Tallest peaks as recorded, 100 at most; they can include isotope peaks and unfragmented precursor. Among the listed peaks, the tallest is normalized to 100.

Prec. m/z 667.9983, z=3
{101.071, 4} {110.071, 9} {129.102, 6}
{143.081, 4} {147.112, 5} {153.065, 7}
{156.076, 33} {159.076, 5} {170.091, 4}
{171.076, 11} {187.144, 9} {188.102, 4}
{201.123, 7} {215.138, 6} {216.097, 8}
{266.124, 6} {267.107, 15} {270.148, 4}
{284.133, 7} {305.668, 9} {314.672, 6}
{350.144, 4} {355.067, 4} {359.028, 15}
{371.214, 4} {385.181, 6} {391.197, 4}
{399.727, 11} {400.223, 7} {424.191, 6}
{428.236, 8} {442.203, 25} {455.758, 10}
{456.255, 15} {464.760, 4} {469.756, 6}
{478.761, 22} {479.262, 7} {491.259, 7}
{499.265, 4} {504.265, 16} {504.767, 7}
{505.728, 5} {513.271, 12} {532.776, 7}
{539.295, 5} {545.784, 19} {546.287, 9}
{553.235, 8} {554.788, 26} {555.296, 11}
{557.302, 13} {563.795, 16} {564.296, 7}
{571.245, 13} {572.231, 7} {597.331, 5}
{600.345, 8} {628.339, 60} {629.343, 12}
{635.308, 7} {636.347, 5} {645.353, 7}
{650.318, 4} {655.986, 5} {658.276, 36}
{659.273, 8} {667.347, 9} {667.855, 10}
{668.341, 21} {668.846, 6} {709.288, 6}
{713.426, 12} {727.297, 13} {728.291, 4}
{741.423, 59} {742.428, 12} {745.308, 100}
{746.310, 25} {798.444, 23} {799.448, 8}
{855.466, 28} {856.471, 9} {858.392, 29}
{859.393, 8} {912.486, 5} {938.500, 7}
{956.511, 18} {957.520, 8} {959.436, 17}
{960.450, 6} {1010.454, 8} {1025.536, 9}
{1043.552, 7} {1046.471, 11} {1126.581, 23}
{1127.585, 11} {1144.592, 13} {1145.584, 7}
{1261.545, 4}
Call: REGITAIGGTSTISSEGTQH
Confidence: 0.99
PTMs: none
Mass error: -1.6 ppm
Intensity explained: 73%
Protein match: Plastin-1 (PLS1, Q14651)
Observed mass: 2000.973 Da
Order taken from the database: R1-I4
Peaks accounted for: 101.071 = immonium Q, 110.071 = immonium H, 156.076 = y1, 159.076 = internal GT, 187.144 = internal IT-CO, 201.123 = internal IS, 215.138 = internal IT, 216.097 = internal GGT, 266.124 = y2-H2O, 267.107 = y2-NH3, 270.148 = b5-H2O^2, 284.133 = y2, 305.668 = b6-H2O^2, 314.672 = b6^2, 371.214 = b7^2, 385.181 = y3, 399.727 = b8^2, 424.191 = y4-H2O, 428.236 = b9^2, 442.203 = y4, 456.255 = b4, 469.756 = b10-H2O^2, 478.761 = b10^2, 479.262 = b10^2+i, 513.271 = b11-H2O^2, 539.295 = b5-H2O, 553.235 = y5-H2O, 557.302 = b5, 563.795 = b12-H2O^2, 564.296 = b12-H2O^2+i, 571.245 = y5, 600.345 = a6, 628.339 = b6, 629.343 = b6+i, 658.276 = y6, 659.273 = y6+i, 713.426 = a7, 727.297 = y7-H2O, 741.423 = b7, 742.428 = b7+i, 745.308 = y7, 746.310 = y7+i, 798.444 = b8, 799.448 = b8+i, 855.466 = b9, 856.471 = b9+i, 858.392 = y8, 859.393 = y8+i, 938.500 = b10-H2O, 956.511 = b10, 957.520 = b10+i, 959.436 = y9, 1025.536 = b11-H2O, 1043.552 = b11, 1046.471 = y10, 1126.581 = b12-H2O, 1127.585 = b12-H2O+i, 1144.592 = b12

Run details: Origin (species): Homo sapiens. Sample details: material: colorectal tissue, microdissected cells (FFPE); clinical group: normal mucosa. Fragmentation was carried out by HCD.